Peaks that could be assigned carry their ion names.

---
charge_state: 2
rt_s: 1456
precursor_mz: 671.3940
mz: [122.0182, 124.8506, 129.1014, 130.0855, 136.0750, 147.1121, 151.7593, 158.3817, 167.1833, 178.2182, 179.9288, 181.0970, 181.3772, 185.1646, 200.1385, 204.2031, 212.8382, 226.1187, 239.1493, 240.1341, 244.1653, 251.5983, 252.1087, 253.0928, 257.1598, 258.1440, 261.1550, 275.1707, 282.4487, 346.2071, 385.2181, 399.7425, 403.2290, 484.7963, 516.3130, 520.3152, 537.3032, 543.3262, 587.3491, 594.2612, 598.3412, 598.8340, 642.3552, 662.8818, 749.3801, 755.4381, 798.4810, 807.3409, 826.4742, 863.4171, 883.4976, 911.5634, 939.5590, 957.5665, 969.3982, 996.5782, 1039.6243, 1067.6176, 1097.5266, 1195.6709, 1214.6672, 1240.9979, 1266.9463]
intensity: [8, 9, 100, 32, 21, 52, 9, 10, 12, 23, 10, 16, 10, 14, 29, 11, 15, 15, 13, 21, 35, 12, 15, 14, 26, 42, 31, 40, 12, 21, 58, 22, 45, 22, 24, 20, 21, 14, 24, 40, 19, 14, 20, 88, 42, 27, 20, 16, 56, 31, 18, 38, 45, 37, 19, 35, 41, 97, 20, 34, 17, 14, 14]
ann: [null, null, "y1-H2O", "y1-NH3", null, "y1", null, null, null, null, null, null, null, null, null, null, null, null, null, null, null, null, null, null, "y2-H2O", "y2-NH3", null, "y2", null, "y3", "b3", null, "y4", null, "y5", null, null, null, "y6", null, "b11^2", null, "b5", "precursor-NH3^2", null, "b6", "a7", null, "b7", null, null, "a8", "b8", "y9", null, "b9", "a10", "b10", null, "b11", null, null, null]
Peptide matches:
* RIDKEIALGAQK (99%)
Mods: none
Elemental formula: C58H104N18O18
Theoretical neutral mass: 1340.7776 Da
Mass error: -3.1 ppm
Matched intensity: 59%
Bonds covered: 8 of 11
From protein: tRNA (guanosine(18)-2'-O)-methyltransferase (trmH, A5F9W1)
Species: Flavobacterium johnsoniae
Precursor neutral mass: 1340.773 Da
Residues the ladder does not order: R1-D3, K4-E5
Probably mixed in: NIDHNPDYLNK [z=2] - y2 261.16, y4 537.30, b5 594.26, y6 749.38, y7 863.42, b8 969.40

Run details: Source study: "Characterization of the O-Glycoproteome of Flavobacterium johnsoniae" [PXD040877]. The biological source of the sample is Flavobacterium johnsoniae UW101. Conditions of this sample: strain: UW101; extract: SDS-PAGE gel bands, trypsin digest. Protein digestion was performed with trypsin. Spectra from Orbitrap Fusion Lumos.